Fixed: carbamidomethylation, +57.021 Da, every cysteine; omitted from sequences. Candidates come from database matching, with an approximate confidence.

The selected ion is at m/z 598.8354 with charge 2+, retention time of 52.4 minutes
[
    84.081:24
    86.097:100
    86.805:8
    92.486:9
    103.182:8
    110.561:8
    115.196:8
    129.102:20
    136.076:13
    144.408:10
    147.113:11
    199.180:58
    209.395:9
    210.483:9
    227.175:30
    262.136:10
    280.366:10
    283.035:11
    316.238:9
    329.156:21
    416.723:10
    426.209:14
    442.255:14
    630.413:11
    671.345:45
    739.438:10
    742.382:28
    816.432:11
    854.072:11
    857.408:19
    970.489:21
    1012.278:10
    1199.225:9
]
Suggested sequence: LILDAPSSQPR
Match probability: 0.90
Calculated monoisotopic mass: 1195.6561 Da | Explained intensity: 50% | Bonds covered: 4 of 10 | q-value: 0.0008 | Protein's organism: Sparus aurata | Order taken from the database: P6-R11
Fragment annotation:
[
    84.081:24 [?]
    86.097:100 [imm. L/I]
    86.805:8 [?]
    92.486:9 [?]
    103.182:8 [?]
    110.561:8 [?]
    115.196:8 [?]
    129.102:20 [?]
    136.076:13 [?]
    144.408:10 [?]
    147.113:11 [?]
    199.180:58 [a2+]
    209.395:9 [?]
    210.483:9 [?]
    227.175:30 [b2+]
    262.136:10 [?]
    280.366:10 [?]
    283.035:11 [?]
    316.238:9 [?]
    329.156:21 [?]
    416.723:10 [?]
    426.209:14 [?]
    442.255:14 [?]
    630.413:11 [?]
    671.345:45 [y6+]
    739.438:10 [?]
    742.382:28 [y7+]
    816.432:11 [?]
    854.072:11 [?]
    857.408:19 [y8+]
    970.489:21 [y9+]
    1012.278:10 [?]
    1199.225:9 [?]
]

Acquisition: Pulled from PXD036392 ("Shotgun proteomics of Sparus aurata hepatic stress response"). Species sampled: Sparus aurata. Digestion was done with trypsin. The instrument used was Q Exactive.